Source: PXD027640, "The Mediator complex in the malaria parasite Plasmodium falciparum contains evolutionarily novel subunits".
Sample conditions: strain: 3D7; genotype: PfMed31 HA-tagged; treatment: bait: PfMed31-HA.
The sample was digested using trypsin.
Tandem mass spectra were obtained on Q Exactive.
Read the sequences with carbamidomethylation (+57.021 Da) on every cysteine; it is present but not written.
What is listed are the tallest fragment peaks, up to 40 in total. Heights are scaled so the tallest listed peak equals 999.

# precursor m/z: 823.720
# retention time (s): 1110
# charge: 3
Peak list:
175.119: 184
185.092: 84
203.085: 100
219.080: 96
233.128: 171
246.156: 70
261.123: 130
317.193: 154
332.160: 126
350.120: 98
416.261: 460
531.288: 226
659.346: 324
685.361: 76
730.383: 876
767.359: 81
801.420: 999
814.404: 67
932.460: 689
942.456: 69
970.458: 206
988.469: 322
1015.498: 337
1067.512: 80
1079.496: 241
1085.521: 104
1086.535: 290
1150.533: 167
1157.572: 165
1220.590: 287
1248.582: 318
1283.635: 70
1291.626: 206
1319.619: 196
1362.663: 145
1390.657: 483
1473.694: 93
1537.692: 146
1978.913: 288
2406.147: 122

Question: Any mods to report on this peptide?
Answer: Reportable modification: yes; oxidation on M14.

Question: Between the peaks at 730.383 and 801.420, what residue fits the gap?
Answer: The residue matching the gap of 71.037 is alanine (A), residue mass 71.037.

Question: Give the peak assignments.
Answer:
175.119,y(1) +R
246.156,y(2) +A
317.193,y(3) +A
416.261,y(4) +V
531.288,y(5) +D
659.346,y(6) +Q
730.383,y(7) +A
801.420,y(8) +A
932.460,y(9) +M
1079.496,y(10) +M(ox)
1150.533,y(11) +A
685.361,b(6)
814.404,b(7) +E
988.469,b(9) +SS
1085.521,b(10) +P
1248.582,b(11) +Y
1319.619,b(12) +A
1390.657,b(13) +A
1537.692,b(14) +M(ox)
1015.498,y(10)-CH4SO
1086.535,y(11)-CH4SO
1157.572,y(12)-CH4SO
970.458,b(9)-H2O
1067.512,b(10)-H2O
1473.694,b(14)-CH4SO
1220.590,a(11)
1291.626,a(12)
1362.663,a(13)
185.092,int(SP)
203.085,int(MA)
219.080,int(AM(ox))
233.128,int(PY-CO)
261.123,int(PY)
332.160,int(PYA)
350.120,int(AM(ox)M)

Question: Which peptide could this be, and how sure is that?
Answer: VKADRDESSPYAAM(ox)MAAQDVAAR [confident]

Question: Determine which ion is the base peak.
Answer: m/z 801.420 = y(8); the last 8 residues (AAQDVAAR), charge 1+.